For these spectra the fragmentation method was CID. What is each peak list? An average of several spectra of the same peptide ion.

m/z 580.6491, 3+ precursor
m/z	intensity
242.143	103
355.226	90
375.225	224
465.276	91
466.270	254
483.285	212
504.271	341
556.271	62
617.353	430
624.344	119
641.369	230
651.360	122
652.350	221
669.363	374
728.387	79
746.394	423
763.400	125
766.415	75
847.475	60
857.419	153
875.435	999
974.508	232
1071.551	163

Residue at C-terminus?
R (arginine).

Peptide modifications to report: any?
No.

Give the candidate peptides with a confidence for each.
QLLQWPVEEIESLR, 99%

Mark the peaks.
* 875.44 = y7
* 617.35 = y5
* 746.39 = y6
* 669.36 = b5
* 504.27 = y4
* 974.51 = y8
* 641.37 = a5
* 375.23 = y3
* 483.29 = b4
* 1071.55 = y9
* 857.42 = y7-H2O
* 242.14 = b2
* 465.28 = b4-H2O
* 355.23 = b3
* 728.39 = y6-H2O
* 766.42 = b6
* 847.48 = b7-H2O

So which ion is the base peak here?
That peak, m/z 875.435, is y7: the last 7 residues (EEIESLR), charge 1+.

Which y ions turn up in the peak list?
y3, y4, y5, y6, y7, y8 and y9.